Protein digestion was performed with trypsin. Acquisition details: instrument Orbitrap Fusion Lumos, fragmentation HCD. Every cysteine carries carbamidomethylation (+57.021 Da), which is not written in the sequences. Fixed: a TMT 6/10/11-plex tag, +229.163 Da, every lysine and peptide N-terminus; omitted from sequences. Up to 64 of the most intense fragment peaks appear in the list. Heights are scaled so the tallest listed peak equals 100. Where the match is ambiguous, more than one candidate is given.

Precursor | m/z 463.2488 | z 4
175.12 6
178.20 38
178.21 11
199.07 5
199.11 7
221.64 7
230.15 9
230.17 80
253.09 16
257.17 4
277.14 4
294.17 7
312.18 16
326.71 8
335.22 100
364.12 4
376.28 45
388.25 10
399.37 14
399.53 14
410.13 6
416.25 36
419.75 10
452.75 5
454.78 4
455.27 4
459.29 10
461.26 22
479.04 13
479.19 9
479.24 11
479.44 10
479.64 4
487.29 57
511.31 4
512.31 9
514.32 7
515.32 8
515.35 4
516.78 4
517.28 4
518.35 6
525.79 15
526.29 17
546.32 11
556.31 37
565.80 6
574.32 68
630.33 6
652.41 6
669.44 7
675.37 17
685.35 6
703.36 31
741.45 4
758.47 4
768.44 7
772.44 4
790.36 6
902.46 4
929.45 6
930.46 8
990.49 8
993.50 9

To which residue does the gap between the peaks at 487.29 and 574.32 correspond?
The spacing comes out at 87.03. That corresponds to serine (S), residue mass 87.03.

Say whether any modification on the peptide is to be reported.
No, there is none to report.

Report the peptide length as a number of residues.
11 residues.

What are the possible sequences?
WASEPEHDHRK
How sure: 99%

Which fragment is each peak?
y1 = 376.28 | y3 = 669.44 | y3++ = 335.22 | y5++ = 461.26 | y6++ = 525.79 | b1 = 416.25 | b2 = 487.29 | b3 = 574.32 | b4 = 703.36 | b6 = 929.45 | y2-NH3 = 515.35 | y3-NH3 = 652.41 | y3-NH3++ = 326.71 | y5-NH3++ = 452.75 | y6-H2O++ = 516.78 | y7-NH3++ = 565.80 | b3-H2O = 556.31 | b4-H2O = 685.35 | a1 = 388.25 | a2 = 459.29 | a3 = 546.32 | a4 = 675.37 | int. HD = 253.09 | int. HR = 294.17 | int. PEHD = 479.19 | tag ion = 230.17 | y6-H2O++ isotope = 517.28 | y6++ isotope = 526.29

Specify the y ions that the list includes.
y1, y3, y5 and y6.